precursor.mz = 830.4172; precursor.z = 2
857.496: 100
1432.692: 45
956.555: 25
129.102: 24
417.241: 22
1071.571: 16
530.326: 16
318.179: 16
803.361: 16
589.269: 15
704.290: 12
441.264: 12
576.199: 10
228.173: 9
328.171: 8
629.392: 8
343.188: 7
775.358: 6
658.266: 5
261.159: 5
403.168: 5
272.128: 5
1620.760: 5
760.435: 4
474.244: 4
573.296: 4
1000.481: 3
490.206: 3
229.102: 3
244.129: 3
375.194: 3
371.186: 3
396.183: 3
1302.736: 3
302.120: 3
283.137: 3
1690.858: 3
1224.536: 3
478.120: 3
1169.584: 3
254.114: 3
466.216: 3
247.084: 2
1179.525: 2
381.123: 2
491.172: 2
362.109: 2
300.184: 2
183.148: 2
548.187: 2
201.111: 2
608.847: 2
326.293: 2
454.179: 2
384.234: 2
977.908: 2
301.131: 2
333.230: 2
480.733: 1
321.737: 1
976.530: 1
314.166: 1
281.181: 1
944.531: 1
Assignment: VKDMDDVPMVLVGNK, almost certain
Mods: none | Monoisotopic mass: 1658.8372 Da | Order not shown by the fragments: V1-K2, D3-M4, N14-K15
Fragment assignments:
| m/z | ion |
|---|---|
| 857.496 | y8 |
| 1432.692 | y13 |
| 956.555 | y9 |
| 129.102 | y1-18 |
| 417.241 | y4 |
| 1071.571 | y10 |
| 530.326 | y5 |
| 318.179 | y3 |
| 803.361 | b7 |
| 589.269 | b5 |
| 704.290 | b6 |
| 228.173 | b2 |
| 328.171 | int. VPM |
| 629.392 | y6 |
| 261.159 | y2 |
| 760.435 | y7 |
| 474.244 | b4 |
| 229.102 | int. PM |
| 244.129 | y2-17 |
| 1169.584 | y11-17 |

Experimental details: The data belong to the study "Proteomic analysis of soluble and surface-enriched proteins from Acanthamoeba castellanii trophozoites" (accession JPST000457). The study profiles proteins of Acanthamoeba castellanii trophozoites to find candidates for immunodiagnosis and host infection. Soluble and surface-enriched protein fractions were separated by SDS-PAGE, and excised gel bands were analysed by LC-MS/MS. Digestion: trypsin.